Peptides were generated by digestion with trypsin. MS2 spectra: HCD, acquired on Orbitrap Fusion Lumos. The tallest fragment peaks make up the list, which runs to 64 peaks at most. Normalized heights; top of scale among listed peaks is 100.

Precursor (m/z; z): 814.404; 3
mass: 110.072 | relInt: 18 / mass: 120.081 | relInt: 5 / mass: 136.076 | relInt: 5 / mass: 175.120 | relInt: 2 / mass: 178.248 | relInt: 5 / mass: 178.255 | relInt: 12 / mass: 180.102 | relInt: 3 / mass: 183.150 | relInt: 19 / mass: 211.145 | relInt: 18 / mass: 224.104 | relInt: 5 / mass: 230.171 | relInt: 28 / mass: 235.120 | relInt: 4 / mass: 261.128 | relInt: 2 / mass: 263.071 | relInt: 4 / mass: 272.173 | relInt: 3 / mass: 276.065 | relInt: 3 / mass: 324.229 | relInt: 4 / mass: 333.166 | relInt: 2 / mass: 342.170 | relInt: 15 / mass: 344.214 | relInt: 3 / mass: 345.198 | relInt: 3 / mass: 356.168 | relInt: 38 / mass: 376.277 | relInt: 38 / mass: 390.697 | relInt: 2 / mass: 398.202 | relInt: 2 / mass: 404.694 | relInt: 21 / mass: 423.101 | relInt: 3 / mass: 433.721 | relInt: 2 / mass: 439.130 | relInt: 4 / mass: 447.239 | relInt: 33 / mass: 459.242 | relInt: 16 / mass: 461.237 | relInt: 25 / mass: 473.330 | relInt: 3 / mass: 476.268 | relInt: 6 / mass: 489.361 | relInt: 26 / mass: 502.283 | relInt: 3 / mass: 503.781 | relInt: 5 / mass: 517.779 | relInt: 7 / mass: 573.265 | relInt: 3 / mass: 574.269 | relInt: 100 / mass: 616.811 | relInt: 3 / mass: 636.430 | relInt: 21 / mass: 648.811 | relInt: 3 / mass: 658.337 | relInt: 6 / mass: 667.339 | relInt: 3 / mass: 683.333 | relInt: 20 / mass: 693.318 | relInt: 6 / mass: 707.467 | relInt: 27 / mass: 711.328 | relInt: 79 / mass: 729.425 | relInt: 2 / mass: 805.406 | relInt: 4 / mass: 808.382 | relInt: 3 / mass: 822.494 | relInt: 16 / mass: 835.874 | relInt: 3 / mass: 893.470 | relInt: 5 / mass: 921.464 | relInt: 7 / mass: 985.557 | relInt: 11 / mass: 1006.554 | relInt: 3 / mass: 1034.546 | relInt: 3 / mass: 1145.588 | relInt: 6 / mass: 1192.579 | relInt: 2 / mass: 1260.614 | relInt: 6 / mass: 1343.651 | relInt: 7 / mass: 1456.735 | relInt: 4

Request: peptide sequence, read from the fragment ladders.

A precursor at m/z 814.404 with charge 3+ means a neutral mass of 2440.190 Da.

Start at 19.018 (water plus a proton) and follow the y series from the C-terminus:
y1 376.277: +357.259 = K(+229.16)
y2 489.361: +113.084 = L/I
y3 636.430: +147.069 = F
y4 707.467: +71.037 = A
y5 822.494: +115.027 = D
y6 985.557: +163.063 = Y
y7 1145.588: +160.031 = C(+57.02)
y8 1260.614: +115.026 = D
Difference between MH+ and the last y ion: 1180.58 = an unassigned stretch

b ladder, starting at 1.007 for a proton, read from the N-terminus:
b1 344.214: +343.207 = N with the terminal +229.16
b2 459.242: +115.028 = D
b3 574.269: +115.027 = D
b4 711.328: +137.059 = H
b5 808.382: +97.054 = P
b6 921.464: +113.082 = L/I
b7 1034.546: +113.082 = L/I

From b 1034.546, y 1260.614 and the neutral mass: 147.04 = M(+15.99)

Match = [TMT6plex]-NDDHPLIM[Oxidation]DC[Carbamidomethyl]YDAFLK[TMT6plex], mass (calc.) = 2440.181 Da. The steps do not tell L from I, so the letters chosen there are not shown by the ladders.

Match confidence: confident, 99%
Peak annotations: {"imm H": 110.07, "imm F": 120.08, "imm Y": 136.08, "int(PL-CO)": 183.15, "int(PL)": 211.15, "tag ion": 230.17, "int(HP)": 235.12, "int(IM[Oxidation])": 261.13, "int(M[Oxidation]D)": 263.07, "int(DC[Carbamidomethyl])": 276.07, "int(PLI)": 324.23, "b1": 344.21, "b4++": 356.17, "y1": 376.28, "b5++": 404.69, "int(M[Oxidation]DC[Carbamidomethyl])": 423.10, "int(DC[Carbamidomethyl]Y)": 439.13, "b2": 459.24, "b6++": 461.24, "y2": 489.36, "b7++": 517.78, "b3": 574.27, "y3": 636.43, "b9++": 648.81, "a4": 683.33, "b4-H2O": 693.32, "y4": 707.47, "b4": 711.33, "b5": 808.38, "y5": 822.49, "a6": 893.47, "b6": 921.46, "y6": 985.56, "a7": 1006.55, "b7": 1034.55, "y7": 1145.59, "y8": 1260.61, "y9-CH4SO": 1343.65, "y10-CH4SO": 1456.74}